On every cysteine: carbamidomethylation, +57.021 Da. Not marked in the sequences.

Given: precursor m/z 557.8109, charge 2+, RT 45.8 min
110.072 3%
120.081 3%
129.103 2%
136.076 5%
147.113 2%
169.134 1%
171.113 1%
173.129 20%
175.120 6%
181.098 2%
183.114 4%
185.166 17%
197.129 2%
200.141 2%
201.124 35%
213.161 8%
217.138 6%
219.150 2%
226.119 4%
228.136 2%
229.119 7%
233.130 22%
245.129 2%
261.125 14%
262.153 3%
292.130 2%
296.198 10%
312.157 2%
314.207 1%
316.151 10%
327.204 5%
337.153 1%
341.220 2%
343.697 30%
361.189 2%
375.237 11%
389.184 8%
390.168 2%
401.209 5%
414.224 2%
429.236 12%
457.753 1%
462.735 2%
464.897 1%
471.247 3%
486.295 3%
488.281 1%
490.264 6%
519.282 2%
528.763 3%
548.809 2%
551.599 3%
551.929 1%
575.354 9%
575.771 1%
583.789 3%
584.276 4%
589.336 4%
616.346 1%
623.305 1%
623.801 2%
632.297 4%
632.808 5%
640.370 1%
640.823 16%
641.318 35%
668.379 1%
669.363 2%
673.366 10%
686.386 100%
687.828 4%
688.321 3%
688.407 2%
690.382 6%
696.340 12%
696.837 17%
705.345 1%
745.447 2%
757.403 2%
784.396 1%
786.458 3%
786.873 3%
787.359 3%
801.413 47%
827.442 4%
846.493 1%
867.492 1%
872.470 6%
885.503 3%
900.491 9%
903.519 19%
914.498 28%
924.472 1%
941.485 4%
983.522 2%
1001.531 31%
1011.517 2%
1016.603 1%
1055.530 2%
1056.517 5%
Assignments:
| m/z | ion |
|---|---|
| 175.120 | y1 |
| 262.153 | y2 |
| 375.237 | y3 |
| 490.264 | y4 |
| 589.336 | y5 |
| 686.386 | y6 |
| 343.697 | y6++ |
| 801.413 | y7 |
| 401.209 | y7++ |
| 914.498 | y8 |
| 457.753 | y8++ |
| 1001.531 | y9 |
| 201.124 | b2 |
| 314.207 | b3 |
| 429.236 | b4 |
| 668.379 | y6-H2O |
| 669.363 | y6-NH3 |
| 983.522 | y9-H2O |
| 183.114 | b2-H2O |
| 296.198 | b3-H2O |
| 173.129 | a2 |
| 548.809 | precursor-H2O++ |
| 169.134 | internal-PV-CO |
| 197.129 | internal-PV |
| 229.119 | internal-ID |
| 312.157 | internal-DPV |
| 316.151 | internal-SID |
Candidates:
- ISIDPVDLSR	almost certain, 99%
PTMs: none | Calculated mass: 1113.6030 Da | Protein: Tubby-related protein 3 (TULP3, O75386) | Protein positions: 251-260 | Taxon: Homo sapiens | Neutral mass: 1113.607 Da | Order not fixed by the main ion series: none

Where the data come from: The sample comes from Homo sapiens. Ion dissociation was performed by HCD.